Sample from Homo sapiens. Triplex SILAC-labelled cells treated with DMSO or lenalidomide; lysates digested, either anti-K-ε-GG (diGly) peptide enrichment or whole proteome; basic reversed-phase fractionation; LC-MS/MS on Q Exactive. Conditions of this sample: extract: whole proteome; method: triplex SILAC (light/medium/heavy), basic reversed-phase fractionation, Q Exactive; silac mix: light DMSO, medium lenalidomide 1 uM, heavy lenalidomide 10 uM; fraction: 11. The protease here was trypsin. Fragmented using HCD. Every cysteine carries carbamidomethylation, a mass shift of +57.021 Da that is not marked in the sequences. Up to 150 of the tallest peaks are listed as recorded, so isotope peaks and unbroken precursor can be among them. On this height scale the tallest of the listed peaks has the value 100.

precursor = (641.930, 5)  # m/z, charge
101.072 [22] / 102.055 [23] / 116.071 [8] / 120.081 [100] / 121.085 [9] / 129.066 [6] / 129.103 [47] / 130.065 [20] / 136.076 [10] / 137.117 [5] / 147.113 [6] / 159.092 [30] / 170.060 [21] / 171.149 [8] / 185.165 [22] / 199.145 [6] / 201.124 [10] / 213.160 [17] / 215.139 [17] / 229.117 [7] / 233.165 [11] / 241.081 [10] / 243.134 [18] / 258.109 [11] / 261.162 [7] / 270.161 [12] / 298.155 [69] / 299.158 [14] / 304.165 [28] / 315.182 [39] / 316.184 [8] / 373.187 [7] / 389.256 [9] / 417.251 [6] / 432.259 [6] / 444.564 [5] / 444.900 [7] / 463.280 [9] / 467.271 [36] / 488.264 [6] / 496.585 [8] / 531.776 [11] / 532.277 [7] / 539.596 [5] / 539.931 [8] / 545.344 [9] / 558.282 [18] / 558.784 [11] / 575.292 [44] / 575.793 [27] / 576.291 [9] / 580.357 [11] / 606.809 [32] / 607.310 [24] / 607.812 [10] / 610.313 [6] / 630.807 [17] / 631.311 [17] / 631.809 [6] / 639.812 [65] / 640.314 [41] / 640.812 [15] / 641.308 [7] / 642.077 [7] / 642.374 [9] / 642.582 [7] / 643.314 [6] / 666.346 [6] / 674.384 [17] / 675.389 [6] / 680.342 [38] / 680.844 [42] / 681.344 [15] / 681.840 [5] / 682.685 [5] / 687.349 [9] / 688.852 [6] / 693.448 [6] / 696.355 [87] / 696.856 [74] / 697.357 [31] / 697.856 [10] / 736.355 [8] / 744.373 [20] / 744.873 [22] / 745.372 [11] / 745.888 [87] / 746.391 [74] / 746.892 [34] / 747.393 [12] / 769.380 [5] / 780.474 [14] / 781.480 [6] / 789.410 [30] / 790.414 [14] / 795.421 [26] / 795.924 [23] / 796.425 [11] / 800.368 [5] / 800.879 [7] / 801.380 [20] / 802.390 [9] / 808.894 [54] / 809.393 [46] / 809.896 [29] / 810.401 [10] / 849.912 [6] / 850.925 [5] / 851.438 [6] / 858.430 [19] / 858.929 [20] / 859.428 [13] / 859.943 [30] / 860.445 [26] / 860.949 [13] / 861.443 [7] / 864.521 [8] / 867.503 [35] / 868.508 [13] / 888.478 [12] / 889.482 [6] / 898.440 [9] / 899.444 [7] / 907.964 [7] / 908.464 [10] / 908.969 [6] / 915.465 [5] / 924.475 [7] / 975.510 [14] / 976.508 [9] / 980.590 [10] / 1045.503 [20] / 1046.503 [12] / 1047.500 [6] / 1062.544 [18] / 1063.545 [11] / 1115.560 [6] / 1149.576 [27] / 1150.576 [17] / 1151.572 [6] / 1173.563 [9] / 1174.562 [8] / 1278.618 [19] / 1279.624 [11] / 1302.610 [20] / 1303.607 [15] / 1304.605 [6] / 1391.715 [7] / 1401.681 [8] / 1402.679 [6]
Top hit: WKPSEMKLDPFQEVVLESSSVDELREK
Match confidence: 99%
Intensity explained: 79%; Backbone bonds with an ion: 18 of 26; Source protein: Ubiquitin carboxyl-terminal hydrolase 47 (USP47, Q96K76); Taxon: Homo sapiens; Precursor neutral mass: 3204.614 Da; Stretches of unproven order: W1-K2, P3-D9, R25-E26
Marked peaks:
  101.072 Imm-Q
  102.055 Imm-E
  120.081 Imm-F
  121.085 Imm-F M+1
  129.103 y1-H2O
  147.113 y1
  159.092 Imm-W
  171.149 int. VV-CO
  185.165 int. VL-CO
  199.145 int. VV
  201.124 int. LD-CO
  213.160 int. VL
  215.139 int. LE-CO
  229.117 int. LD
  243.134 int. LE
  258.109 int. QE
  298.155 b2-NH3
  299.158 b2-NH3 M+1
  315.182 b2
  316.184 b2 M+1
  373.187 int. PFQ
  432.259 y3
  488.264 y8++
  496.585 b12+++
  531.776 y9++
  532.277 y9++ M+1
  539.596 b13+++
  539.931 b13+++ M+1
  545.344 y4
  558.282 b9++
  558.784 b9++ M+1
  575.292 y10++
  575.793 y10++ M+1
  576.291 y10++ M+2
  606.809 b10++
  607.310 b10++ M+1
  607.812 b10++ M+2
  630.807 y11-H2O++
  631.311 y11-H2O++ M+1
  631.809 y11-H2O++ M+2
  639.812 y11++
  640.314 y11++ M+1
  640.812 y11++ M+2
  641.308 y11++ M+3
  674.384 y5
  675.389 y5 M+1
  680.342 b11++
  680.844 b11++ M+1
  681.344 b11++ M+2
  681.840 b11++ M+3
  687.349 y12-H2O++
  696.355 y12++
  696.856 y12++ M+1
  697.357 y12++ M+2
  697.856 y12++ M+3
  744.373 b12++
  744.873 b12++ M+1
  745.372 b12++ M+2
  745.888 y13++
  746.391 y13++ M+1
  746.892 y13++ M+2
  747.393 y13++ M+3
  789.410 y6
  790.414 y6 M+1
  795.421 y14++
  795.924 y14++ M+1
  796.425 y14++ M+2
  808.894 b13++
  809.393 b13++ M+1
  809.896 b13++ M+2
  810.401 b13++ M+3
  849.912 b14-NH3++
  851.438 y15-NH3++
  858.430 b14++
  858.929 b14++ M+1
  859.428 b14++ M+2
  859.943 y15++
  860.445 y15++ M+1
  860.949 y15++ M+2
  861.443 y15++ M+3
  888.478 y7
  889.482 y7 M+1
  907.964 b15++
  908.464 b15++ M+1
  908.969 b15++ M+2
  915.465 y16-NH3++
  975.510 y8
  976.508 y8 M+1
  1062.544 y9
  1063.545 y9 M+1
  1115.560 b9
  1149.576 y10
  1150.576 y10 M+1
  1151.572 y10 M+2
  1278.618 y11
  1279.624 y11 M+1
  1391.715 y12